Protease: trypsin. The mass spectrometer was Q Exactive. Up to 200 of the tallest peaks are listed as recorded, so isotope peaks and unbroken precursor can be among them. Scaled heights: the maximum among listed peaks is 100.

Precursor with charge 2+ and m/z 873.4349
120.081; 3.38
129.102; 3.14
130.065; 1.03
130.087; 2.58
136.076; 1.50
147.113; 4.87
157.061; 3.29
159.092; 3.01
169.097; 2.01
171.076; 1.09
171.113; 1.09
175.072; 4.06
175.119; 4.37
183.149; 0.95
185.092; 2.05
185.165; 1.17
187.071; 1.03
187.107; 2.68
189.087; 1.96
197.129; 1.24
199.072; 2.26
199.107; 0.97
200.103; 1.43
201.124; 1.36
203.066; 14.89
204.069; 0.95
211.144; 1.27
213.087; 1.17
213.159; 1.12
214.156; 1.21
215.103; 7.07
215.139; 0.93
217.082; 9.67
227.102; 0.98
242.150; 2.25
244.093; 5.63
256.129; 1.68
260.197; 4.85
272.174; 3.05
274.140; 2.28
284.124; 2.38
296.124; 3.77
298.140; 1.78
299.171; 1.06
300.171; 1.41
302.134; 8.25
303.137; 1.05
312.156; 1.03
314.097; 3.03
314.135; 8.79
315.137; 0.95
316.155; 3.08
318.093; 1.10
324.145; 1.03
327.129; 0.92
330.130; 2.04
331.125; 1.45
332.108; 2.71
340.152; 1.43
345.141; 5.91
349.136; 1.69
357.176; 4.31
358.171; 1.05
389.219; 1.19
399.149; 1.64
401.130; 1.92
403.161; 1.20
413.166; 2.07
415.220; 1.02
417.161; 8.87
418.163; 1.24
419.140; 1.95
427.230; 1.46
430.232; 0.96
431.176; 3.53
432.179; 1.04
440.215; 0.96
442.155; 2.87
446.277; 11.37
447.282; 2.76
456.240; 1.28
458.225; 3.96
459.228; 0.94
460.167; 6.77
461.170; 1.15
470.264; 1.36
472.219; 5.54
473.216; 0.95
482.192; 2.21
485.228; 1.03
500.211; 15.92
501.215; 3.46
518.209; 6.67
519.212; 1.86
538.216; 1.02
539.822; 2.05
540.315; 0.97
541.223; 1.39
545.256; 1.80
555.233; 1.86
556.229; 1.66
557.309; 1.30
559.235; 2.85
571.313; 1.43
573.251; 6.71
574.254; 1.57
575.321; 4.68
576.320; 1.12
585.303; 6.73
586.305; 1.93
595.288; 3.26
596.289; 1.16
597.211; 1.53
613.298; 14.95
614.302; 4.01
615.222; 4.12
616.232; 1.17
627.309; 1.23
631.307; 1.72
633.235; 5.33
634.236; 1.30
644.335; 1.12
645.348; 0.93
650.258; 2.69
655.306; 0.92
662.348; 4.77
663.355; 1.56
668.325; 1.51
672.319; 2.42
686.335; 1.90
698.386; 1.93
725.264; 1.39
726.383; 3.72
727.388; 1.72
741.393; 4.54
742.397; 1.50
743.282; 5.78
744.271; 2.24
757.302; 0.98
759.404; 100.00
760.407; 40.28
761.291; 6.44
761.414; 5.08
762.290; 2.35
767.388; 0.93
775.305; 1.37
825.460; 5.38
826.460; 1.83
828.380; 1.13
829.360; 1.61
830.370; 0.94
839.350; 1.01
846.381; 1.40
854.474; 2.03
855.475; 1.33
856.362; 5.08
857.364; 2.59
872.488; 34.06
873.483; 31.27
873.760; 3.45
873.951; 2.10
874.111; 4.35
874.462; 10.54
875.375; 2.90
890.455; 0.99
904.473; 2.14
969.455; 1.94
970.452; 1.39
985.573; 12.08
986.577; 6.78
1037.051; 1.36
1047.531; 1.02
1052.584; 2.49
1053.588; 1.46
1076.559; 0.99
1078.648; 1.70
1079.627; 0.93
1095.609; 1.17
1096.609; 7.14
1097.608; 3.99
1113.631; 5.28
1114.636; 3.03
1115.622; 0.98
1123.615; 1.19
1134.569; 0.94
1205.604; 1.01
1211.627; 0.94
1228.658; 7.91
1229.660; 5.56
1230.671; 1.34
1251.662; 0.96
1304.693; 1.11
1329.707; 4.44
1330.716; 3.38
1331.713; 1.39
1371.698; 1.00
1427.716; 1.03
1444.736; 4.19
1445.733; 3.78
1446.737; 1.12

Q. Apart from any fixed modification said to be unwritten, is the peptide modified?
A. No reportable modification.

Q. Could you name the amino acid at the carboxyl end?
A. It is lysine (K).

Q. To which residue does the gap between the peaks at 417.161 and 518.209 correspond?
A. Difference 101.048, in line with threonine (T) (residue mass 101.048).

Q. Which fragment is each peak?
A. 147.113 is y1 +K, 260.197 is y2 +L, 446.277 is y3 +W, 575.321 is y4 +E, 662.348 is y5 +S, 759.404 is y6 +P, 985.573 is y8 +II, 1113.631 is y9 +Q, 1228.658 is y10 +D, 1329.707 is y11 +T, 1444.736 is y12 +D, 203.066 is b2 +SD, 302.134 is b3 +V, 417.161 is b4 +D, 518.209 is b5 +T, 633.235 is b6 +D, 761.291 is b7 +Q, 129.102 is y1-H2O, 130.087 is y1-NH3, 557.309 is y4-H2O, 644.335 is y5-H2O, 741.393 is y6-H2O, 854.474 is y7-H2O, 1096.609 is y9-NH3, 1211.627 is y10-NH3, 1427.716 is y12-NH3, 284.124 is b3-H2O, 399.149 is b4-H2O, 615.222 is b6-H2O, 743.282 is b7-H2O, 744.271 is b7-NH3, 856.362 is b8-H2O, 969.455 is b9-H2O, 175.072 is a2, 274.140 is a3, 183.149 is internal-IP-CO, 185.092 is internal-PS, 187.107 is internal-DV-CO, 189.087 is internal-DT-CO, 199.072 is internal-DT-H2O, 211.144 is internal-IP, 214.156 is internal-QI-CO, 215.103 is internal-DV, 217.082 is internal-DT, 242.150 is internal-QI, 244.093 is internal-DQ, 272.174 is internal-WL-CO, 296.124 is internal-PSE-H2O, 300.171 is internal-WL, 314.097 is internal-DTD-H2O, 314.135 is internal-PSE, 327.129 is internal-TDQ-H2O, 330.130 is internal-DVD, 332.108 is internal-DTD, 345.141 is internal-TDQ, 357.176 is internal-DQI, 403.161 is internal-SEW, 431.176 is internal-DVDT, 458.225 is internal-TDQI, 460.167 is internal-DTDQ, 470.264 is internal-DQII, 500.211 is internal-PSEW, 613.298 is internal-PSEWL, 159.092 is W immonium, 204.069 is b2 isotope, 303.137 is b3 isotope, 315.137 is internal-PSE isotope, 418.163 is b4 isotope, 432.179 is internal-DVDT isotope, 447.282 is y3 isotope, 459.228 is internal-TDQI isotope, 461.170 is internal-DTDQ isotope, 501.215 is internal-PSEW isotope, 519.212 is b5 isotope, 576.320 is y4 isotope, 614.302 is internal-PSEWL isotope, 616.232 is b6-H2O isotope, 634.236 is b6 isotope, 663.355 is y5 isotope, 742.397 is y6-H2O isotope, 760.407 is y6 isotope, 761.414 is y6 2nd isotope, 762.290 is b7 isotope, 855.475 is y7-H2O isotope, 857.364 is b8-H2O isotope, 970.452 is b9-H2O isotope, 986.577 is y8 isotope, 1097.608 is y9-NH3 isotope, 1114.636 is y9 isotope, 1229.660 is y10 isotope, 1230.671 is y10 2nd isotope, 1330.716 is y11 isotope, 1331.713 is y11 2nd isotope, 1445.733 is y12 isotope, 1446.737 is y12 2nd isotope

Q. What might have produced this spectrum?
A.
1) SDVDTDQIIPSEWLK (almost certain, 99%)

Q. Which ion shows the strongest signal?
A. m/z 759.404 corresponds to y6, i.e. the last 6 residues (PSEWLK), charge 1+.

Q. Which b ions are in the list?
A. b2, b3, b4, b5, b6 and b7.